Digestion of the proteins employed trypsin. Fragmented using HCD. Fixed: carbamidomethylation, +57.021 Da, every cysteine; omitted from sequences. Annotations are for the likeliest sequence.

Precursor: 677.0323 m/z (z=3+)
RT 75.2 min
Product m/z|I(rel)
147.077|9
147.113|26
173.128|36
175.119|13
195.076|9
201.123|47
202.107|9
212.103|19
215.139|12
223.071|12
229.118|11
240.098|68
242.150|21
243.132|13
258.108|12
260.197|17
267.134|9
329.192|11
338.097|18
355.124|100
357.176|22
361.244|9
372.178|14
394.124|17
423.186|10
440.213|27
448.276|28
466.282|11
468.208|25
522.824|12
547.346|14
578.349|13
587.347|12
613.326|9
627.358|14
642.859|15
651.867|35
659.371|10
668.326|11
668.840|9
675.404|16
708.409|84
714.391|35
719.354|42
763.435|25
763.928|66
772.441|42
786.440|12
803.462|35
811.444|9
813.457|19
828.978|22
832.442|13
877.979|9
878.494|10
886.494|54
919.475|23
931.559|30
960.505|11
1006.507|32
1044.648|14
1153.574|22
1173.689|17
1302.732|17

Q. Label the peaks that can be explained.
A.
147.113  y1
260.197  y2
361.244  y3
448.276  y4
547.346  y5
675.404  y6
803.462  y7
931.559  y8
466.282  y8^2+
1044.648  y9
522.824  y9^2+
1173.689  y10
587.347  y10^2+
1302.732  y11
651.867  y11^2+
708.409  y12^2+
772.441  y13^2+
828.978  y14^2+
886.494  y15^2+
258.108  b2
786.440  y7-17
642.859  y11-18^2+
763.435  y13-18^2+
763.928  y13-17^2+
877.979  y15-17^2+
240.098  b2-18
355.124  b3-18
468.208  b4-18
668.840  b11-18^2+
215.139  int TL
229.118  int DL
242.150  int LQ
243.132  int LE
357.176  int QDL
372.178  int LEE

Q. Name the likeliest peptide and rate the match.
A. EQDLQLEELKQQVSTLK (secure, 99%)
Likely interfering peptide: SLFSSIGEVESAK/2 at m/z 677.35, with b2 201.123, y7 719.354, y8 832.442, y9 919.475, y10 1006.507, y11 1153.574